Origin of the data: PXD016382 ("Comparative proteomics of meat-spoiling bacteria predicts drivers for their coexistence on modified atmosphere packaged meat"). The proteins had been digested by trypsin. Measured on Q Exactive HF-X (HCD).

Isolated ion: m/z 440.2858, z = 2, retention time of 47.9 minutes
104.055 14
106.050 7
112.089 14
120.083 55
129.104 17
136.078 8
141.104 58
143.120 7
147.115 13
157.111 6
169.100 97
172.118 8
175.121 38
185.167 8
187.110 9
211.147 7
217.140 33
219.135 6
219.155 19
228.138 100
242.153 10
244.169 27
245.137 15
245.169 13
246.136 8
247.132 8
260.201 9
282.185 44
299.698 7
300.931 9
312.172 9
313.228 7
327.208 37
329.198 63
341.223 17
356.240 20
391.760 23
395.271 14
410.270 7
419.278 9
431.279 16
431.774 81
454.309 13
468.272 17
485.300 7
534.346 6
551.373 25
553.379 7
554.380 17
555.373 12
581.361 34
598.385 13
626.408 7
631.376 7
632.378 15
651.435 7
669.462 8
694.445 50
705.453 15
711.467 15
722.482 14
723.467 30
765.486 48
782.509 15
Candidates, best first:
  PALLRPGR	0.99
Modified residues: none; Molecular formula: C39H70N14O9; Error: +13.7 ppm; Intensity explained: 54%; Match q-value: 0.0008; Observed mass: 878.557 Da; Specificity: one end was not made by the enzyme
Fragment annotation: y1 (175.121), y3 (329.198), y4 (485.300), y5 (598.385), y5++ (299.698), y6 (711.467), y6++ (356.240), y7 (782.509), y7++ (391.760), b2 (169.100), b3 (282.185), b4 (395.271), b5 (551.373), b7 (705.453), y1-H2O (157.111), y3-NH3 (312.172), y4-NH3 (468.272), y5-NH3 (581.361), y6-NH3 (694.445), y7-NH3 (765.486), b5-NH3 (534.346), a2 (141.104), precursor-H2O++ (431.279), precursor-NH3++ (431.774), Imm-R-NH3 (112.089)